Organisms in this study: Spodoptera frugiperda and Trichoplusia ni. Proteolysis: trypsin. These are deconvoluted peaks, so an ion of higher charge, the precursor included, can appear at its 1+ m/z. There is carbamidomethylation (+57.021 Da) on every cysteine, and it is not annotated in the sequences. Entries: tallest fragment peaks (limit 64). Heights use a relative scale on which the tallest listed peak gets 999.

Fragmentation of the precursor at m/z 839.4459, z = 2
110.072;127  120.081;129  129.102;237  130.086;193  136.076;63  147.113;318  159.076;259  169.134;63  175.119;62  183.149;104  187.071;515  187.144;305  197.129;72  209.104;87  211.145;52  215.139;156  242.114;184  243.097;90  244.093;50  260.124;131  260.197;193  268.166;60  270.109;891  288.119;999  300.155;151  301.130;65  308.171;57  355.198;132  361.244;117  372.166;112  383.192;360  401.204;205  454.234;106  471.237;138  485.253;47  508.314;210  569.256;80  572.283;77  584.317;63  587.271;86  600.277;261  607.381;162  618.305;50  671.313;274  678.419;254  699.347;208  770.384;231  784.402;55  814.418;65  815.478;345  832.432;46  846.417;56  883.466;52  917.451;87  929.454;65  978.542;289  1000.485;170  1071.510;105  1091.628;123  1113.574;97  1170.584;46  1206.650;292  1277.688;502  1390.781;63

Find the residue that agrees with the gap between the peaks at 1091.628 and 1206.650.
Difference 115.022, in line with aspartate (D) (residue mass 115.027).

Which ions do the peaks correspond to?
147.113 (y1 +K) | 260.197 (y2 +L) | 361.244 (y3 +T) | 508.314 (y4 +F) | 607.381 (y5 +V) | 678.419 (y6 +A) | 815.478 (y7 +H) | 978.542 (y8 +Y) | 1091.628 (y9 +I) | 1206.650 (y10 +D) | 1277.688 (y11 +A) | 1390.781 (y12 +I) | 187.071 (b2 +DA) | 288.119 (b3 +T) | 401.204 (b4 +I) | 587.271 (b6 +AD) | 1071.510 (b10) | 1170.584 (b11 +V) | 129.102 (y1-H2O) | 130.086 (y1-NH3) | 270.109 (b3-H2O) | 383.192 (b4-H2O) | 454.234 (b5-H2O) | 569.256 (b6-H2O) | 159.076 (a2) | 260.124 (a3) | 187.144 (TI-CO internal) | 197.129 (TI-H2O internal) | 209.104 (HA internal) | 215.139 (TI internal) | 300.155 (IAD internal) | 301.130 (YH internal) | 308.171 (HAV internal) | 372.166 (YHA internal) | 471.237 (YHAV internal) | 485.253 (IYHA internal) | 110.072 (immonium H) | 120.081 (immonium F) | 136.076 (immonium Y)

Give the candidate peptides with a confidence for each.
DATIADIYHAVFTLK (firm, 99%)